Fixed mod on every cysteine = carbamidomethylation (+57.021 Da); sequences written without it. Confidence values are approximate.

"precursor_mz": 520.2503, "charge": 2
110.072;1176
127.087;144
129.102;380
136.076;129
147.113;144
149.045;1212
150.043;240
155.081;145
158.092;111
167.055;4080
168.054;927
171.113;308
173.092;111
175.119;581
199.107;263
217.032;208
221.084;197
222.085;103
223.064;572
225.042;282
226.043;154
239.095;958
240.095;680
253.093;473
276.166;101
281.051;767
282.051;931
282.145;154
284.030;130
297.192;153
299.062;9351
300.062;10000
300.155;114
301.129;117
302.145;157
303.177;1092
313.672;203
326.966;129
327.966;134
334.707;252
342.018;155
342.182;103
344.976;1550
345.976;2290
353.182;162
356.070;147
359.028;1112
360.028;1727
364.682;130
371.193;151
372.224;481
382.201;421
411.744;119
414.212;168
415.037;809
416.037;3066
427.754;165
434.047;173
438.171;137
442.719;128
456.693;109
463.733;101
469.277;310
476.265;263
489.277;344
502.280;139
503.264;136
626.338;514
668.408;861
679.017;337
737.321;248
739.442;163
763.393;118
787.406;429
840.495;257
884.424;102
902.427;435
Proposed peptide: HDNALADQR
Probability: 0.90
Other candidates: n/a
Molecular formula: C41H66N16O16
Precursor error: +1.7 ppm
Explained intensity: 9%
Neutral mass: 1038.486 Da
Stretches of unproven order: N3-A4, L5-D7
Ion assignments: y1 +R 175.12, y2 +Q 303.18, y7 787.41, y8 +D 902.43, b2 +HD 253.09, b4 +NA 438.17, b7 +LAD 737.32, y1-NH3 158.09, y8-H2O 884.42, y8-H2O(2+) 442.72, imm(H) 110.07
Another precursor seems to contribute: TPTAPAKPAGK/2 at m/z 519.80, with y1 147.11, b2 199.11, b3 300.16, b4 371.19, y4 372.22, y7 668.41, y8 739.44, y9 840.50

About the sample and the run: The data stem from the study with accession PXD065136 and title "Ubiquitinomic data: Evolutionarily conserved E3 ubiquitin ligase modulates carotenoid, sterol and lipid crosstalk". The sample material stems from Phaffia rhodozyma. Experimental condition: strain: CBS 6938; genotype: wild type; material: cells; time: 12 h culture; extract: K-ε-GG ubiquitin remnant peptide enrichment. Digest: trypsin. The spectra come from Q Exactive HF-X, and fragmentation was by HCD.